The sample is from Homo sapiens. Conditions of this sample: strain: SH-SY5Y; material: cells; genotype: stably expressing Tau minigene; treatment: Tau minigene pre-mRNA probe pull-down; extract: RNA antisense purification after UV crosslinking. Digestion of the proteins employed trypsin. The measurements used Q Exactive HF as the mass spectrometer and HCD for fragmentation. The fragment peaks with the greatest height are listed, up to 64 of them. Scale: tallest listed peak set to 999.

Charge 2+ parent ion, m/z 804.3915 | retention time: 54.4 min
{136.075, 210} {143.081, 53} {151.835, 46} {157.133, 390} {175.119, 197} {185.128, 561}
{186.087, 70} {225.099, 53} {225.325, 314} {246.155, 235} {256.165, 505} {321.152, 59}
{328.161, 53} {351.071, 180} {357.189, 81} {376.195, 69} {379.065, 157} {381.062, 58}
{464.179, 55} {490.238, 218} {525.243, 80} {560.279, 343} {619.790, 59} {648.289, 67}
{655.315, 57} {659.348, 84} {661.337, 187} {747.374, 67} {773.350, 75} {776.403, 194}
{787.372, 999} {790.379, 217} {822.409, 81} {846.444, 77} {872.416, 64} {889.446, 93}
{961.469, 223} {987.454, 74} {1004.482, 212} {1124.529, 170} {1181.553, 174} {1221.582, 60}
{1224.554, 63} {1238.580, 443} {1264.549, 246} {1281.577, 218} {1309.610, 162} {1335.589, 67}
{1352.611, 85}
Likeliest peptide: ALAAGGYDVEK[Carbamyl]NNSR - probable, 90%
PTMs: carbamylation on K11 | Chemical formula: C66H106N22O25 | Monoisotopic mass: 1606.7699 Da | Bonds covered: 11 of 14 | Taxon: Homo sapiens | Order not fixed by the main ion series: A1-L2, G6-Y7, N13-S14
Fragment annotation:
136.075 → immonium Y
143.081 → int(AA)
157.133 → a2
175.119 → y1
185.128 → b2
186.087 → int(AGG)
256.165 → b3
376.195 → y3
490.238 → y4
661.337 → y5
773.350 → y6-NH3
790.379 → y6
872.416 → y7-NH3
889.446 → y7
987.454 → y8-NH3
1004.482 → y8
1224.554 → y10
1264.549 → y11-NH3
1281.577 → y11
1335.589 → y12-NH3
1352.611 → y12